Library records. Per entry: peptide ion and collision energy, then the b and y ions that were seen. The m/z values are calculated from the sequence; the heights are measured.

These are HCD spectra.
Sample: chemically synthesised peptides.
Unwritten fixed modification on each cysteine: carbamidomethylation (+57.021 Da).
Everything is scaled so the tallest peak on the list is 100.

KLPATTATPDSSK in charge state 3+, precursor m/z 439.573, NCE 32
147.113: 8.5 [y1] / 234.145: 8.6 [y2] /
242.186: 5.0 [b2] / 267.132: 30.6 [y5^2] /
317.656: 5.5 [y6^2] / 321.177: 33.7 [y3] /
339.239: 2.7 [b3] / 410.276: 6.8 [b4] /
436.204: 21.4 [y4] / 511.324: 3.6 [b5] /
533.257: 100.0 [y5] / 612.372: 10.1 [b6] /
634.304: 28.1 [y6] / 683.409: 11.1 [b7] /
705.341: 13.1 [y7] / 784.456: 0.5 [b8] /
806.389: 4.9 [y8]

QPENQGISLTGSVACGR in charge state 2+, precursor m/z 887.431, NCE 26
175.119: 1.8 [y1] / 232.140: 11.2 [y2] /
392.171: 15.1 [y3] / 463.208: 22.1 [y4] /
469.204: 8.8 [b4] / 562.277: 7.1 [y5] /
597.263: 2.6 [b5] / 649.309: 7.2 [y6] /
706.330: 33.7 [y7] / 710.354: 2.0 [y14^2] /
807.378: 42.8 [y8] / 823.402: 10.9 [y16^2] /
920.462: 24.3 [y9] / 1007.494: 100.0 [y10] /
1120.578: 16.0 [y11] / 1177.599: 56.1 [y12] /
1305.658: 8.0 [y13] / 1419.701: 6.5 [y14] /
1548.744: 6.2 [y15]

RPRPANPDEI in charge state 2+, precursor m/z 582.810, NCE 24
254.161: 11.9 [b2] / 346.701: 7.4 [b6^2] /
410.262: 6.9 [b3] / 452.741: 100.0 [b8^2] /
473.224: 5.2 [y4] / 517.262: 23.3 [b9^2] /
587.267: 3.8 [y5] / 692.395: 4.3 [b6] /
755.357: 7.4 [y7] / 911.458: 15.1 [y8] /
1008.511: 8.7 [y9]

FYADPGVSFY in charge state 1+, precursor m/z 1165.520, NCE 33
182.081: 6.1 [y1] / 311.139: 48.3 [b2] /
329.150: 17.4 [y2] / 382.176: 18.0 [b3] /
416.182: 7.4 [y3] / 497.203: 31.6 [b4] /
515.250: 3.2 [y4] / 651.277: 21.6 [b6] /
669.324: 100.0 [y6] / 750.346: 30.5 [b7] /
784.351: 2.1 [y7] / 837.378: 13.0 [b8] /
984.446: 2.1 [b9]

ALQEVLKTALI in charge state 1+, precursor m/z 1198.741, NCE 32
185.128: 6.5 [b2] / 245.186: 1.7 [y2] /
313.187: 29.6 [b3] / 442.230: 91.3 [b4] /
541.298: 100.0 [b5] / 545.366: 36.7 [y5] /
654.382: 43.2 [b6] / 658.450: 18.6 [y6] /
757.518: 3.9 [y7] / 782.477: 9.3 [b7] /
883.525: 70.6 [b8] / 886.561: 2.7 [y8] /
954.562: 44.1 [b9] / 1067.646: 33.3 [b10]

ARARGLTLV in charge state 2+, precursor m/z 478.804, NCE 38
118.086: 100.0 [y1] / 228.146: 36.8 [b2] /
231.170: 35.4 [y2] / 256.656: 18.2 [b5^2] /
313.198: 8.2 [b6^2] / 363.722: 39.4 [b7^2] /
420.264: 27.6 [b8^2] / 443.285: 6.0 [y8^2] /
455.284: 4.6 [b4] / 512.305: 4.1 [b5] /
658.425: 3.3 [y6] / 726.437: 3.2 [b7] /
729.462: 25.4 [y7]

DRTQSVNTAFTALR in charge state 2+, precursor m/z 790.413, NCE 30
175.119: 20.2 [y1] / 272.135: 5.8 [b2] /
288.203: 2.0 [y2] / 359.240: 1.9 [y3] /
373.183: 3.5 [b3] / 451.720: 1.4 [b8^2] /
460.288: 3.0 [y4] / 487.239: 2.2 [b9^2] /
501.242: 1.6 [b4] / 560.773: 1.5 [b10^2] /
588.274: 1.5 [b5] / 607.356: 3.3 [y5] /
611.297: 2.4 [b11^2] / 646.815: 1.0 [b12^2] /
654.849: 0.7 [y12^2] / 678.393: 4.0 [y6] /
687.342: 2.4 [b6] / 703.357: 0.8 [b13^2] /
732.900: 100.0 [y13^2] / 779.441: 5.5 [y7] /
801.385: 2.6 [b7] / 893.484: 11.5 [y8] /
902.433: 2.0 [b8] / 973.470: 6.2 [b9] /
992.552: 6.1 [y9] / 1079.584: 9.5 [y10] /
1120.538: 4.5 [b10] / 1207.643: 4.0 [y11] /
1221.586: 3.1 [b11] / 1292.623: 5.0 [b12] /
1308.691: 7.4 [y12] / 1405.707: 9.6 [b13]

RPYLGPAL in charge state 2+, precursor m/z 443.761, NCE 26
132.102: 31.4 [y1] / 203.139: 1.2 [y2] /
254.161: 4.7 [b2] / 265.658: 0.3 [b4^2] /
294.169: 6.6 [b5^2] / 300.192: 11.9 [y3] /
342.695: 30.7 [b6^2] / 357.213: 7.4 [y4] /
378.214: 11.1 [b7^2] / 417.224: 3.5 [b3] /
470.297: 0.9 [y5] / 530.309: 13.3 [b4] /
587.330: 100.0 [b5] / 633.361: 0.8 [y6] /
684.383: 0.5 [b6] / 755.420: 70.4 [b7]

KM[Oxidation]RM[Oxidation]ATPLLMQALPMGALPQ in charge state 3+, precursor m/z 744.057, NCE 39
147.076: 44.9 [y1] / 244.129: 100.0 [y2] /
357.213: 6.5 [y3] / 481.252: 1.9 [b8^2] /
537.794: 5.5 [b9^2] / 603.314: 3.6 [b10^2] /
667.343: 6.1 [b11^2] / 702.862: 6.5 [b12^2] /
759.404: 3.0 [b13^2] / 897.486: 1.6 [y9] /
1074.580: 2.7 [b9]

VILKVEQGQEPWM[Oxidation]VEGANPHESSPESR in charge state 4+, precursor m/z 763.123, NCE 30
175.119: 8.6 [y1] / 213.160: 39.7 [b2] /
262.151: 29.5 [y2] / 326.244: 5.9 [b3] /
434.269: 1.6 [b8^2] / 454.339: 8.7 [b4] /
464.710: 8.9 [y8^2] / 488.246: 14.9 [y4] /
498.298: 5.4 [b9^2] / 513.236: 35.7 [y9^2] /
553.407: 13.8 [b5] / 562.819: 8.7 [b10^2] /
570.257: 5.7 [y10^2] / 575.278: 13.0 [y5] /
605.776: 2.5 [y11^2] / 610.269: 8.2 [y16^3] /
634.287: 41.3 [y12^2] / 642.620: 100.0 [y17^3] /
662.310: 33.1 [y6] / 682.450: 13.7 [b6] /
698.808: 62.9 [y13^2] / 704.385: 3.0 [b12^2] /
748.342: 67.0 [y14^2] / 777.903: 6.4 [b13^2] /
791.353: 33.1 [y7] / 810.508: 19.1 [b7] /
821.860: 50.4 [y15^2] / 867.530: 8.6 [b8] /
914.900: 18.9 [y16^2] / 928.412: 10.4 [y8] /
946.443: 5.3 [y25^3] / 963.426: 55.1 [y17^2] /
995.588: 16.3 [b9] / 1025.465: 48.9 [y9] /
1124.631: 40.2 [b10] / 1139.508: 9.3 [y10] /
1267.566: 13.5 [y12] / 1396.609: 7.2 [y13]